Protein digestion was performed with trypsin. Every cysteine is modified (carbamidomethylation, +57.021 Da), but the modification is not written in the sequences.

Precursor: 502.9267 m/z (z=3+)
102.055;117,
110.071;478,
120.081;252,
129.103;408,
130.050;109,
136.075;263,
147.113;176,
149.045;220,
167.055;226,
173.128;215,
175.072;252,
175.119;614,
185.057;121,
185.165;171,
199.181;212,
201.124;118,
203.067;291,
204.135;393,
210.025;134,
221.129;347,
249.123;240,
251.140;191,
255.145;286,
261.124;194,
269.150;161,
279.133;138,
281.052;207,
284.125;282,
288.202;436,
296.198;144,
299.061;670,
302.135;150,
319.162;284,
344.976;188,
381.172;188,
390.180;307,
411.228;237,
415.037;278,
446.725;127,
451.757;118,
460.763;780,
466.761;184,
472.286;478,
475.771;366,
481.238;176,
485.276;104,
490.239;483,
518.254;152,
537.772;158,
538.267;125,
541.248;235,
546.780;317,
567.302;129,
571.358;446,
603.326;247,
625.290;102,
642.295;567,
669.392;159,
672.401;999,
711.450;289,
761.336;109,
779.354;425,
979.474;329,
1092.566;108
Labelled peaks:
  110.071 Imm-H
  175.072 a2
  175.119 y1
  185.057 b2-18
  203.067 b2
  284.125 b3-18
  302.135 b3
  381.172 y6-18(2+)
  390.180 y6(2+)
  446.725 y7(2+)
  481.238 y8-18(2+)
  490.239 y8(2+)
  537.772 y9-18(2+)
  538.267 y9-17(2+)
  541.248 y4
  546.780 y9(2+)
  603.326 y10(2+)
  642.295 y5
  761.336 y6-18
  779.354 y6
  979.474 y8
  1092.566 y9
First choice: DSVIISLHTHNDR (confident, 99%)
Modifications: none
Elemental formula: C63H103N21O22
Calculated monoisotopic mass: 1505.7587 Da
Backbone bonds with an ion: 9 of 12
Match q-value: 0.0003